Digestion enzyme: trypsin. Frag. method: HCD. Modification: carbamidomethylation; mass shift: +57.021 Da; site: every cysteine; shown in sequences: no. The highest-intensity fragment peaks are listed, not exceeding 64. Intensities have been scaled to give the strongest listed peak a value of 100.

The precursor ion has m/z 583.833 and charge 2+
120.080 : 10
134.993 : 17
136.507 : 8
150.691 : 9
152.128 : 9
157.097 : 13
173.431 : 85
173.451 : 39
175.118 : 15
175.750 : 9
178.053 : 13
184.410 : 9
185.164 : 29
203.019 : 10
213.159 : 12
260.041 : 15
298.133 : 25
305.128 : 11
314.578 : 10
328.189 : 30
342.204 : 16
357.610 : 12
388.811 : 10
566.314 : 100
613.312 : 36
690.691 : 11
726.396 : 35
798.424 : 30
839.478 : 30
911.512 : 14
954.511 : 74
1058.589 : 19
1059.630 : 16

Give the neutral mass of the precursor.
A neutral mass of 1165.651 Da follows from (m/z − 1.00728) × 2.

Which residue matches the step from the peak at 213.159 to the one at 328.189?
Observed difference: 115.030. Matching residue: aspartate (D). Residue mass: 115.027.

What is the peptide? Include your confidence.
VLDLIFYQR [near certain]

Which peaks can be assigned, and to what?
175.118,y1 +R
613.312,y4 +FYQ
726.396,y5 +I
839.478,y6 +L
954.511,y7 +D
213.159,b2 +VL
328.189,b3 +D
185.164,a2
342.204,internal-LDL
120.080,Imm-F

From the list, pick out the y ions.
y1, y4, y5, y6 and y7.

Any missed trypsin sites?
Missed sites: 0.

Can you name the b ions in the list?
b2 and b3.

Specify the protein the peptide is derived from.
Rho guanine nucleotide exchange factor 11 (Arhgef11, Q68FM7), residues 785 to 793.